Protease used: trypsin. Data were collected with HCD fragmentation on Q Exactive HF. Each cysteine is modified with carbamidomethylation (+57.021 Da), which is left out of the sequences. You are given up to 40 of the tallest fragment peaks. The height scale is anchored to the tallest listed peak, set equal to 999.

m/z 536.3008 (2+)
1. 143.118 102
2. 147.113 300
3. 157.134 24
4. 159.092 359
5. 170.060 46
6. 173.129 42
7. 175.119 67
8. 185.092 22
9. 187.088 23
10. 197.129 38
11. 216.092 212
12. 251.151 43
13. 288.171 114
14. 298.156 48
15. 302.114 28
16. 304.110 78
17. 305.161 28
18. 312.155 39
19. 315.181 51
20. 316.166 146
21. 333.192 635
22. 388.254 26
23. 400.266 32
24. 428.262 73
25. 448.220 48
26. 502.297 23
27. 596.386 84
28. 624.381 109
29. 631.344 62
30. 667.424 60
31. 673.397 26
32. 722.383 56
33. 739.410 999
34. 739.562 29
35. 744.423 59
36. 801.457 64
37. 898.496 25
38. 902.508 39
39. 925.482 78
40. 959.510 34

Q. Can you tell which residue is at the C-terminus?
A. K (lysine).

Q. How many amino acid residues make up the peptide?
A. 9 residues long.

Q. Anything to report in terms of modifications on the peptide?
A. The answer is no.

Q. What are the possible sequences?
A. RVATPVDWK, very strong

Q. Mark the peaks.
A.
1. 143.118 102 [unknown]
2. 147.113 300 [y1]
3. 157.134 24 [unknown]
4. 159.092 359 [W immonium]
5. 170.060 46 [unknown]
6. 173.129 42 [unknown]
7. 175.119 67 [unknown]
8. 185.092 22 [unknown]
9. 187.088 23 [unknown]
10. 197.129 38 [internal-PV]
11. 216.092 212 [unknown]
12. 251.151 43 [unknown]
13. 288.171 114 [unknown]
14. 298.156 48 [unknown]
15. 302.114 28 [internal-DW]
16. 304.110 78 [unknown]
17. 305.161 28 [unknown]
18. 312.155 39 [internal-PVD]
19. 315.181 51 [y2-H2O]
20. 316.166 146 [y2-NH3]
21. 333.192 635 [y2]
22. 388.254 26 [unknown]
23. 400.266 32 [a4]
24. 428.262 73 [b4]
25. 448.220 48 [y3]
26. 502.297 23 [unknown]
27. 596.386 84 [a6]
28. 624.381 109 [b6]
29. 631.344 62 [unknown]
30. 667.424 60 [unknown]
31. 673.397 26 [unknown]
32. 722.383 56 [b7-NH3]
33. 739.410 999 [b7]
34. 739.562 29 [unknown]
35. 744.423 59 [unknown]
36. 801.457 64 [unknown]
37. 898.496 25 [unknown]
38. 902.508 39 [unknown]
39. 925.482 78 [b8]
40. 959.510 34 [unknown]